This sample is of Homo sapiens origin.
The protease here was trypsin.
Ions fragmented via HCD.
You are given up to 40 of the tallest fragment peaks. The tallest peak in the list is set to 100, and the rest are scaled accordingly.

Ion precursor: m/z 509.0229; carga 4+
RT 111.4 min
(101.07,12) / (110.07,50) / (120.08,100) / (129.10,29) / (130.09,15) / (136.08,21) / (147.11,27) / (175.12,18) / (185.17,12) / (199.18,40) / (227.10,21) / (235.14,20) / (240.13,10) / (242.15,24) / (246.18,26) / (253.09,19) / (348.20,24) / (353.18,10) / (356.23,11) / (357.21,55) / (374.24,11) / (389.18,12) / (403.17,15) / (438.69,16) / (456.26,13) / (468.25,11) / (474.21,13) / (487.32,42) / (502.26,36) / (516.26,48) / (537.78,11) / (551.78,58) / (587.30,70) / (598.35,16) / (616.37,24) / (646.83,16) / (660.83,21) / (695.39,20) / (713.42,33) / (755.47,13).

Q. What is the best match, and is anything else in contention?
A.
  LIDHMVQGHAAFPELQVK (99%)

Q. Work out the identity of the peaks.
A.
101.07 → imm Q
110.07 → imm H
120.08 → imm F
129.10 → y1-H2O+
130.09 → y1-NH3+
147.11 → y1+
199.18 → a2+
227.10 → int PE
240.13 → b4++
242.15 → int LQ
246.18 → y2+
253.09 → int DH
356.23 → y3-H2O+
357.21 → y6++
374.24 → y3+
468.25 → int PELQ
487.32 → y4+
516.26 → b9++
551.78 → b10++
587.30 → b11++
616.37 → y5+
660.83 → b12++
713.42 → y6+

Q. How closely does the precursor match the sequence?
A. Calculated m/z: 509.0214; error: +3.0 ppm.

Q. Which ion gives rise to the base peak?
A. m/z 120.08 is assigned as imm F, that is, the immonium ion of phenylalanine.

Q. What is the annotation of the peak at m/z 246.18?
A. The identity of the m/z 246.18 peak is y2+: the last 2 residues (VK), charge 1+.